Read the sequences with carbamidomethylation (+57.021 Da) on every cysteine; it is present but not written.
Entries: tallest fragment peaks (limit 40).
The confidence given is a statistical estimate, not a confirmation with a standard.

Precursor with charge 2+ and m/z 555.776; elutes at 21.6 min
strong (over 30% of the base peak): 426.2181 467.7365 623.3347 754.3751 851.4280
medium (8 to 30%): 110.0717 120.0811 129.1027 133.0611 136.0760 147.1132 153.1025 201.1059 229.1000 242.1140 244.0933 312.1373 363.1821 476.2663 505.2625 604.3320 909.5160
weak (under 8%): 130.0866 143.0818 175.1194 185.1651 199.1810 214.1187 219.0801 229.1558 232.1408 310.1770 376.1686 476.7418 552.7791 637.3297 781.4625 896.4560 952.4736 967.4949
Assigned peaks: {"y(1) +R": 175.1194, "y(2) +G": 232.1408, "y(3) +M": 363.1821, "y(4) +L": 476.2663, "y(5) +F": 623.3347, "y(6) +M": 754.3751, "y(7) +P": 851.4280, "y(7)²⁺": 426.2181, "y(8) +T": 952.4736, "y(8)²⁺": 476.7418, "y(8)-H2O²⁺": 467.7365, "b(3)-H2O": 242.1140, "internal-PM-CO": 201.1059, "internal-PM": 229.1000, "internal-PMF": 376.1686, "imm. F": 120.0811}
Peptide: ASTPMFLMGR
Match probability: 99%
Modifications: none; Elemental formula: C48H79N13O13S2; Calculated monoisotopic mass: 1109.5362 Da; Bonds covered: 8 of 9; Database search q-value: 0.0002; Source protein: asparagine synthase (glutamine-hydrolyzing) (VC_0991, Q9KTB2); Residues: 326-335; Organism: Vibrio cholerae

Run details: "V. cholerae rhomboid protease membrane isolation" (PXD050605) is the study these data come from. The sample under study is from Vibrio cholerae O1 biovar El Tor str. N16961. Conditions of this sample: strain: N16961; material: membrane fraction; fraction: gel band 10. Proteins were subjected to digestion with trypsin. Mass spectrometer: Orbitrap Fusion Lumos.